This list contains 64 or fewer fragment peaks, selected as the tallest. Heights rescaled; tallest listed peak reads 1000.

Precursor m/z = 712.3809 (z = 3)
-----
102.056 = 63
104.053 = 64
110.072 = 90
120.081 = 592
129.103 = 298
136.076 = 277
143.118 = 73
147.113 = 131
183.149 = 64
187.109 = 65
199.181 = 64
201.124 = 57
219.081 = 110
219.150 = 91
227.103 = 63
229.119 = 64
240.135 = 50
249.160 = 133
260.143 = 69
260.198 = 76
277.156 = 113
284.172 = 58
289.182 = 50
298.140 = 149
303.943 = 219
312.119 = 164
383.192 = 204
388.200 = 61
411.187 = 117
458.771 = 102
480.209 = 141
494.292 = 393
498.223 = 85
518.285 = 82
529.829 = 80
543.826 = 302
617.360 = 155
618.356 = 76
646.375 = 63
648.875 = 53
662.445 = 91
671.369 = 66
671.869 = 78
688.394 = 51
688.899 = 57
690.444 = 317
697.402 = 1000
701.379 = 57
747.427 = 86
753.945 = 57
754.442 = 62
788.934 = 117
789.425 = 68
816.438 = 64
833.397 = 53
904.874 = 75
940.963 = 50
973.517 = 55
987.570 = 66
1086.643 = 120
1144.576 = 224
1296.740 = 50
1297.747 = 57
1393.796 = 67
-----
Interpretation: [Gln->pyro-Glu]-QEAVSMIPPLLLNVEPHHK
Probability correct: 0.98
Modified residues: cyclisation to pyroglutamate on the N-terminus
Mass error: -1.7 ppm
Intensity explained: 37%
Bonds covered: 10 of 18
Species: Mus musculus
Observed mass: 2134.121 Da
Order not fixed by the main ion series: Q1-A3, P9-L11, L12-E15, P16-H17
Peaks accounted for: 147.113 (y1), 284.172 (y2), 518.285 (y4), 973.517 (y8), 1296.740 (y11), 648.875 (y11(2+)), 1393.796 (y12), 697.402 (y12(2+)), 753.945 (y13(2+)), 312.119 (b3), 411.187 (b4), 498.223 (b5), 129.103 (y1-H2O), 688.394 (y12-H2O(2+)), 480.209 (b5-H2O), 383.192 (a4), 102.056 (imm(E)), 104.053 (imm(M)), 110.072 (imm(H)), 688.899 (y12-H2O(2+) M+1), 754.442 (y13(2+) M+1), 1297.747 (y11 M+1)

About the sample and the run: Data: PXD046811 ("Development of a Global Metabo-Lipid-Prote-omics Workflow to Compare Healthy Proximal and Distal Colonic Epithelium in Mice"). Species sampled: Mus musculus. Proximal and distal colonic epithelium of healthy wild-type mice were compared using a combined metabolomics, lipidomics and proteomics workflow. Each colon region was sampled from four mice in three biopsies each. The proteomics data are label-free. Sample conditions: genotype: wild type; health: healthy. Peptides were produced with trypsin as the protease. Run on Q Exactive HF-X, fragmented with HCD.